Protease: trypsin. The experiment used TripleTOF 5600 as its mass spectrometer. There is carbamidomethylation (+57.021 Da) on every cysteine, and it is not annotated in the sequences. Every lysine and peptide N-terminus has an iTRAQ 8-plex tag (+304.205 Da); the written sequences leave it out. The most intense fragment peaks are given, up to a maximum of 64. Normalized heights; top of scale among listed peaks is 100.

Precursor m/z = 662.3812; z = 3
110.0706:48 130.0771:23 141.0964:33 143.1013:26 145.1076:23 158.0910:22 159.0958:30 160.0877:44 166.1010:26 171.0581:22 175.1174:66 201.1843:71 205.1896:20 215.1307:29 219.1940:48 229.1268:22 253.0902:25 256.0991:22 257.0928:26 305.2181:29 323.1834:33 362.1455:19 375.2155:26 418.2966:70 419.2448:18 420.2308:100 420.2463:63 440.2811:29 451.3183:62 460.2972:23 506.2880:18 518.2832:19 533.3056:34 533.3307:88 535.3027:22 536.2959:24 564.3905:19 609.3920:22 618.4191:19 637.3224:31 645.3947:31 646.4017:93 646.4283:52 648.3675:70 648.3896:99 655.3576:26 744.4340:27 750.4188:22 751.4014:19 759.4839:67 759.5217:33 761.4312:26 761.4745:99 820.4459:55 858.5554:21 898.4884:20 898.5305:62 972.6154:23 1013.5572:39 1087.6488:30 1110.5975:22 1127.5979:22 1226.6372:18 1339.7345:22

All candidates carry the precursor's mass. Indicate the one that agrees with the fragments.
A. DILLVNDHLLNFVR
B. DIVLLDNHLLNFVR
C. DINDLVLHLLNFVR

A: DILLVNDHLLNFVR. Matched ions (b and y): 15 for A, 10 for B and 8 for C.

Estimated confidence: 0.99
Interpreted peaks: y1 at 175.1174, y4 at 535.3027, y5 at 648.3896, y6 at 761.4745, y7 at 898.5305, y8 at 1013.5572, y9 at 1127.5979, y11 at 1339.7345, b1 at 420.2463, b2 at 533.3307, b3 at 646.4017, b4 at 759.4839, b5 at 858.5554, b6 at 972.6154, b7 at 1087.6488, y1-NH3 at 158.0910, y4-NH3 at 518.2832, y6-NH3 at 744.4340, a3 at 618.4191, imm(H) at 110.0706